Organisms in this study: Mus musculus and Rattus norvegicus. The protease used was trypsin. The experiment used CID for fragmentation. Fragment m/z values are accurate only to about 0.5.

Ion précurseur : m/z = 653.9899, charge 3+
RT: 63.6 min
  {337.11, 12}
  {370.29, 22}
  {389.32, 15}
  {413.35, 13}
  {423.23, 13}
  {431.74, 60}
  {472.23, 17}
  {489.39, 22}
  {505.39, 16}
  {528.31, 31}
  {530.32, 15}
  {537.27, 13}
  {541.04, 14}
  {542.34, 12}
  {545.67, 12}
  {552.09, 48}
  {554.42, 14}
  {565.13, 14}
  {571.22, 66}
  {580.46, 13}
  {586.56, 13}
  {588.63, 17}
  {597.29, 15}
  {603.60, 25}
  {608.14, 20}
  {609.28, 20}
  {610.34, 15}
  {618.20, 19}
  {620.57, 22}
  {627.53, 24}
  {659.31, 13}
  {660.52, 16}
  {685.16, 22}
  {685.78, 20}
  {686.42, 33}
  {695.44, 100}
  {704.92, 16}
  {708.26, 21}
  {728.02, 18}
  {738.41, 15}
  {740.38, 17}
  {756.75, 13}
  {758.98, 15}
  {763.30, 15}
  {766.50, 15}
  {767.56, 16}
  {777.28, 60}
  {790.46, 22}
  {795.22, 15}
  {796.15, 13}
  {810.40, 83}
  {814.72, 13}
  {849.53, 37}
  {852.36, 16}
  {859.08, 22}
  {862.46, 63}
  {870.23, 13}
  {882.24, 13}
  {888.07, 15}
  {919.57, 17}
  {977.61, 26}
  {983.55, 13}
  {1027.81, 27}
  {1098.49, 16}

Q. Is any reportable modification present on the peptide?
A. None to report.

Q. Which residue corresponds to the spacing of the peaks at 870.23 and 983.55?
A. The match is leucine or isoleucine (L/I): gap 113.32, residue mass 113.08.

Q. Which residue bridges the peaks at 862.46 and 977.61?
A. Delta = 115.15; match: aspartate (D) (residue mass 115.03).

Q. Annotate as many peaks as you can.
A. {"y3": 389.32, "y4": 552.09, "y7": 862.46, "y7(2+)": 431.74, "y8": 977.61, "y8(2+)": 489.39, "y12(2+)": 695.44, "y15(2+)": 859.08, "b4": 472.23, "b5": 571.22, "b6": 686.42, "b8": 870.23, "b9": 983.55, "b10": 1098.49, "b13(2+)": 704.92, "b14-H2O(2+)": 777.28}

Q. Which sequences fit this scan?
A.
1. NEDLVDPSLDPNVYITR [very high]

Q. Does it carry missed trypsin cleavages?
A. Zero.

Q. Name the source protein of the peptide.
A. Netrin receptor UNC5A (Unc5a, Q8K1S4, Mus musculus), residues 186 to 202; it is shared, with other genes numbering 1.

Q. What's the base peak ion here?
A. The m/z 695.44 peak is y12(2+), meaning the last 12 residues (DPSLDPNVYITR), charge 2+.